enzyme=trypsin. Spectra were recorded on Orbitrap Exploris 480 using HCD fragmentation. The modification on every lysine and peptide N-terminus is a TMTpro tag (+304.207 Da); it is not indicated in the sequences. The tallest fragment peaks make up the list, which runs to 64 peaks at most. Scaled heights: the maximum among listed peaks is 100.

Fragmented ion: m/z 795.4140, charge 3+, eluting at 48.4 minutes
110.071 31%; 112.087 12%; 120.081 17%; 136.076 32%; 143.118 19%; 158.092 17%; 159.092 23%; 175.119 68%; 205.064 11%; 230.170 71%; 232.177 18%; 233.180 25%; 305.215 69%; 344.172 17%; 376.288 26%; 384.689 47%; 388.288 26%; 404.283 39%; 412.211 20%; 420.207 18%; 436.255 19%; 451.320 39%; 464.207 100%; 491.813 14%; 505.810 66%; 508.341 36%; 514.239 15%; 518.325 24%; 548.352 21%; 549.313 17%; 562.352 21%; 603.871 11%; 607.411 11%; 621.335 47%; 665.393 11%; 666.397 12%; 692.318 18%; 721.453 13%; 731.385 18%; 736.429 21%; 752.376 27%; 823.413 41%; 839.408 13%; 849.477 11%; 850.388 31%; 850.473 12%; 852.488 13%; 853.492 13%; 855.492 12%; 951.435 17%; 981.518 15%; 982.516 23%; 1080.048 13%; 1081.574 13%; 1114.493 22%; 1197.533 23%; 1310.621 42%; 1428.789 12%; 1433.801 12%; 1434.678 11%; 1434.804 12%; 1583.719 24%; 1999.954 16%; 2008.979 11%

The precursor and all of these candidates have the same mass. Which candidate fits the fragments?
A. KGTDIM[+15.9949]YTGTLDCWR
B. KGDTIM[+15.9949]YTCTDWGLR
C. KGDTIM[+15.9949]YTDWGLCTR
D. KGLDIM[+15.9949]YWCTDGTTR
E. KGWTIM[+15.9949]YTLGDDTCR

(A)

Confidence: 99%
Peak labels: 175.119 y1+; 464.207 y3+; 692.318 y5+; 850.388 y7+; 951.435 y8+; 1114.493 y9+; 505.810 b4++; 562.352 b5++; 1433.801 b7+; 158.092 y1-NH3+; 344.172 y2-NH3+; 1197.533 y10-CH4SO+; 1310.621 y11-CH4SO+; 1583.719 y14-CH4SO+; 112.087 imm R-NH3; 136.076 imm Y; 159.092 imm W; 305.215 cleaved tag; 1434.804 b7+ isotope